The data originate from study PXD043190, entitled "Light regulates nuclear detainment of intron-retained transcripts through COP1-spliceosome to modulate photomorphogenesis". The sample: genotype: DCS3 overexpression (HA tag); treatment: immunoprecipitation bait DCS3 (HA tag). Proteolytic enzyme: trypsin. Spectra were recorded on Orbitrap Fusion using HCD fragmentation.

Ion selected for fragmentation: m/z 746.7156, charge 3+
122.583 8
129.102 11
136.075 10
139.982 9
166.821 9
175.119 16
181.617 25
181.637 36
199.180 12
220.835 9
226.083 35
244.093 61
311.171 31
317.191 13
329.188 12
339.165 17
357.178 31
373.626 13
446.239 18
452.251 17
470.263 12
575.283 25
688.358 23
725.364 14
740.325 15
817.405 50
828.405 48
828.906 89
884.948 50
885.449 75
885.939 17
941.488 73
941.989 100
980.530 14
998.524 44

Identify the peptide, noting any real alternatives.
ENILLGRPDADQVEIEEAAR [0.99]

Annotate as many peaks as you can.
y1 = 175.12 | y3 = 317.19 | y4 = 446.24 | y5 = 575.28 | y6 = 688.36 | y7 = 817.41 | y15++ = 828.41 | y16++ = 884.95 | y17++ = 941.49 | b2 = 244.09 | b3 = 357.18 | b4 = 470.26 | b2-H2O = 226.08 | b3-H2O = 339.17 | b4-H2O = 452.25 | y15++ 13C = 828.91 | y16++ 13C = 885.45 | y17++ 13C = 941.99

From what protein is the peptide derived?
ABC transporter B family member 1 (ABCB1, Q9ZR72), residues 462 to 481; the same sequence is also encoded elsewhere (other genes: 3).

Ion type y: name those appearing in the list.
y1, y3, y4, y5, y6, y7, y15, y16 and y17.

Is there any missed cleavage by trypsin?
It has none.